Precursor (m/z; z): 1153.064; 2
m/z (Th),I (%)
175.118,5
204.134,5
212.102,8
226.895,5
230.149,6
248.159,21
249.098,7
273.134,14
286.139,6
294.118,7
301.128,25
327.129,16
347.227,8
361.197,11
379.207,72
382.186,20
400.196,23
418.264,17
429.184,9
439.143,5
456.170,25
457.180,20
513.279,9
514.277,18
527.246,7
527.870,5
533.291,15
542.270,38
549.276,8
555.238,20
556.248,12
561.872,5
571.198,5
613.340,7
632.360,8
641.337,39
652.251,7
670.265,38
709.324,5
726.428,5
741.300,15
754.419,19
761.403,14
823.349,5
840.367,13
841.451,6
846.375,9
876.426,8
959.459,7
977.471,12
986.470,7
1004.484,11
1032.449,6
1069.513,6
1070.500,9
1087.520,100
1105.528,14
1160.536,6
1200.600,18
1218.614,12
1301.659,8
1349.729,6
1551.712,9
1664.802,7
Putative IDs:
- IQHYVLSM[Dioxidation]TIPNDEVDAVTK	high, 90%
Molecular formula: C100H161N25O35S; Monoisotopic mass: 2304.1308 Da; Protein match: SnoaL-like domain-containing protein (Fjoh_1338, A5FK93); Species: Flavobacterium johnsoniae; Residues whose order the peaks leave open: I1-H3, P11-N12, T19-K20
Peak identities: 1087.520 = y(10), 379.207 = b(3), 641.337 = b(5), 542.270 = b(4), 670.265 = PNDEVD internal, 456.170 = PNDE internal, 301.128 = HY internal, 400.196 = HYV internal, 248.159 = y(2), 555.238 = PNDEV internal, 754.419 = b(6), 514.277 = a(4), 1200.600 = y(11), 418.264 = y(4), 327.129 = PND internal, 533.291 = y(5), 273.134 = HY-28 internal, 1105.528 = b(9), 761.403 = y(7), 1218.614 = b(10), 1004.484 = b(8), 361.197 = b(3)-18, 1070.500 = y(10)-17, 1551.712 = y(14), 429.184 = QHY internal, 513.279 = HYVL internal, 1301.659 = y(12), 347.227 = y(3), 632.360 = y(6), 876.426 = y(8), 212.102 = PN internal, 613.340 = a(5), 986.470 = b(8)-18, 1664.802 = y(15), 1069.513 = y(10)-18, 841.451 = b(7), 286.139 = VDA internal, 230.149 = y(2)-18, 726.428 = a(6)

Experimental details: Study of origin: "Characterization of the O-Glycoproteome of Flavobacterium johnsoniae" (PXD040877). The sample is from Flavobacterium johnsoniae UW101. Conditions of this sample: strain: UW101; material: soluble fraction; extract: SDS-PAGE gel bands, trypsin digest. Cleaved with trypsin. The mass spectrometer used for acquisition was Orbitrap Fusion Lumos.